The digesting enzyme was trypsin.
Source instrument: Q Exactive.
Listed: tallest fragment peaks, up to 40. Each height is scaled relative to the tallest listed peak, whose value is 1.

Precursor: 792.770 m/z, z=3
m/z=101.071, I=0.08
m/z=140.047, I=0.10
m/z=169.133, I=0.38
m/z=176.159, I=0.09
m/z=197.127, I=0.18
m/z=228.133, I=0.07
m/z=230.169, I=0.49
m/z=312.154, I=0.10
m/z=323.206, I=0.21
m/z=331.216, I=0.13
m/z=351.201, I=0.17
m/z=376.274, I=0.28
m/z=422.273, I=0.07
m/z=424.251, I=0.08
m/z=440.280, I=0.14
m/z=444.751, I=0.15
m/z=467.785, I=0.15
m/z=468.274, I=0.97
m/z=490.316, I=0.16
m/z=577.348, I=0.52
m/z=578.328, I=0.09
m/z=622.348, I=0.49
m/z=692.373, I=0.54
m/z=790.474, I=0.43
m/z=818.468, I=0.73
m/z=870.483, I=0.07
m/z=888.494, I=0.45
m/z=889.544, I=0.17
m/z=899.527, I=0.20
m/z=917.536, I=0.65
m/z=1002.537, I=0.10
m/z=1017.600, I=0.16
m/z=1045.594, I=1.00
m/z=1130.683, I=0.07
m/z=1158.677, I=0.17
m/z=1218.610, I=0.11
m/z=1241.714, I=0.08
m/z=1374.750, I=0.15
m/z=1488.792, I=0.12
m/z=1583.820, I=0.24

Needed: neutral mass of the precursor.
Subtract 1.00728 from the m/z and multiply the result by 3: 2375.288 Da.

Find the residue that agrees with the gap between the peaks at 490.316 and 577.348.
A residue mass of 87.032, that of serine (S), matches the observed gap of 87.032.

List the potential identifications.
* [TMT6plex]-THPGPVVQITDNPVDSNK[TMT6plex] (0.99)

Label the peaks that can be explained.
101.071 is imm Q, 169.133 is internal PV-CO, 197.127 is internal PV, 228.133 is internal VQ, 230.169 is tag ion, 312.154 is internal PVD, 331.216 is b1, 351.201 is b5-H2O(2+), 376.274 is y1, 424.251 is internal PVVQ, 440.280 is a2, 444.751 is y6(2+), 468.274 is b2, 490.316 is y2, 577.348 is y3, 578.328 is internal PGPVVQ, 622.348 is b4, 692.373 is y4, 790.474 is a6, 818.468 is b6, 870.483 is y6-H2O, 888.494 is y6, 889.544 is a7, 899.527 is b7-H2O, 917.536 is b7, 1002.537 is y7, 1017.600 is a8, 1045.594 is b8, 1130.683 is a9, 1158.677 is b9, 1218.610 is y9, 1241.714 is b10-H2O, 1374.750 is b11, 1488.792 is b12